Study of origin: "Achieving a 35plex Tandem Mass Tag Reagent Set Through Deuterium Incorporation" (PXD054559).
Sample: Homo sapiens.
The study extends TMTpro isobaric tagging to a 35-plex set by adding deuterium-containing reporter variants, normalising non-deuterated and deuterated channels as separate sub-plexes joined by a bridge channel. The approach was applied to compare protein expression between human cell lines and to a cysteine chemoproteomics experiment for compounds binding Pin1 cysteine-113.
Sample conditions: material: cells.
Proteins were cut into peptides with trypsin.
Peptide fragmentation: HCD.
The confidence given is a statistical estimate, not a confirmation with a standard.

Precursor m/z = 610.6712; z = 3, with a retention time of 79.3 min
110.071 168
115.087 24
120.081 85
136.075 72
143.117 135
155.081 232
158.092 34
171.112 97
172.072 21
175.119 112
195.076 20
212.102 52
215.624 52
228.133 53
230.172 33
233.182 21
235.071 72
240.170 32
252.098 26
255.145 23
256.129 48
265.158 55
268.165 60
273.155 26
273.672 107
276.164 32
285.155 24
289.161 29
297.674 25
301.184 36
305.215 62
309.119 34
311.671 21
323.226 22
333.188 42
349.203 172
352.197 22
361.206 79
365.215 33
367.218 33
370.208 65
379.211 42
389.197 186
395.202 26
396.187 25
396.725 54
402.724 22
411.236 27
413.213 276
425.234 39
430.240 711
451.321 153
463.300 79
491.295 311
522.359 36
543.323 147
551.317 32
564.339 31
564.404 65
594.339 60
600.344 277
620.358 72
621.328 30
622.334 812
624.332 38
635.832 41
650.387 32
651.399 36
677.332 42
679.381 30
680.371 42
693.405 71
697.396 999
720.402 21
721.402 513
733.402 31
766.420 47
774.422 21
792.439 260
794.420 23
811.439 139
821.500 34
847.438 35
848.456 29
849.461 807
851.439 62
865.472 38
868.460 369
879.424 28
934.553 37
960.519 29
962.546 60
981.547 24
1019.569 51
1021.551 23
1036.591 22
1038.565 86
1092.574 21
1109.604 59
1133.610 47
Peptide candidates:
* (tmtpro)-WMVAGLGNPGLPGTR (confident)
Modified residues: a TMTpro tag on the N-terminus | Elemental formula: C76[13C]7H133N21[15N]2O21S | Theoretical neutral mass: 1828.9943 Da | Mass error: -1.4 ppm | Matched intensity: 76% | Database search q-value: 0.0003 | Neutral mass: 1828.992 Da | Order taken from the database: none
Ion assignments: 143.117 (internal VA-28), 155.081 (internal PG), 158.092 (y1-17), 171.112 (internal VA), 172.072 (internal GN), 175.119 (y1), 212.102 (internal NP), 215.624 (y4(2+)), 228.133 (internal VAG), 256.129 (internal PGT), 268.165 (internal PGL), 276.164 (y2), 285.155 (internal LGN), 305.215 (tag ion), 333.188 (y3), 349.203 (y7(2+)), 365.215 (internal PGLP), 413.213 (y4-17), 430.240 (y4), 463.300 (a1), 491.295 (b1), 543.323 (y5), 594.339 (a2), 600.344 (y6), 622.334 (b2), 679.381 (y7-18), 680.371 (y7-17), 693.405 (a3), 697.396 (y7), 721.402 (b3), 774.422 (b4-18), 792.439 (b4), 794.420 (y8-17), 811.439 (y8), 849.461 (b5), 851.439 (y9-17), 868.460 (y9), 934.553 (a6), 962.546 (b6), 981.547 (y10), 1019.569 (b7), 1021.551 (y11-17), 1038.565 (y11), 1092.574 (y12-17), 1109.604 (y12), 1133.610 (b8)